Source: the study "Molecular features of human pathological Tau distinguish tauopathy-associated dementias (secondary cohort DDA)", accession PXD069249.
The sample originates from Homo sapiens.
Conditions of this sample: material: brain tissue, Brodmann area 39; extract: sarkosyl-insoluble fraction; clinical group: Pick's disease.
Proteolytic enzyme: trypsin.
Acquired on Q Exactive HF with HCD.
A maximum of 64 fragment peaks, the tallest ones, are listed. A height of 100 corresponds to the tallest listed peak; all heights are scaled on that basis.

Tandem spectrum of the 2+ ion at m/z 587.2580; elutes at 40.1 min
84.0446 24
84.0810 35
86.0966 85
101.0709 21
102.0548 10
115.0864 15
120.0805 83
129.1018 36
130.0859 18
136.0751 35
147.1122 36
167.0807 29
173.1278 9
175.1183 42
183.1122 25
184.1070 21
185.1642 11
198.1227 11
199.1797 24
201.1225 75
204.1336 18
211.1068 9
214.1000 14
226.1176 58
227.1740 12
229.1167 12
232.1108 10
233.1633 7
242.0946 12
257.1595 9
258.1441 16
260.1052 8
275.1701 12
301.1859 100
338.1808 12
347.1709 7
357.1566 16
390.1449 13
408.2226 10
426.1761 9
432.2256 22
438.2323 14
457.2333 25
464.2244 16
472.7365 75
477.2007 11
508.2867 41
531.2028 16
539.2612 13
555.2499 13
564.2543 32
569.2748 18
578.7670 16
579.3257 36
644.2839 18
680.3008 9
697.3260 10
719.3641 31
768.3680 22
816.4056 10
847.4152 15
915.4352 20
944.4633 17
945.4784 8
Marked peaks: 147.11 is y1, 275.17 is y2, 438.23 is y3, 569.27 is y4, 697.33 is y5, 768.37 is y6, 915.44 is y7, 129.10 is y1-H2O, 130.09 is y1-NH3, 257.16 is y2-H2O, 258.14 is y2-NH3, 680.30 is y5-NH3, 84.04 is a1, 347.17 is FAQ internal, 84.08 is Imm-K-NH3, 101.07 is Imm-Q, 120.08 is Imm-F, 136.08 is Imm-Y
Top hit: [Gln->pyro-Glu]-QM[Oxidation]FAQMYQK
Conf.: 0.99
Chemical formula: C52H76N12O15S2
Bonds covered: 7 of 8
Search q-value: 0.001
Protein's organism: Homo sapiens
Stretches of unproven order: Q1-M2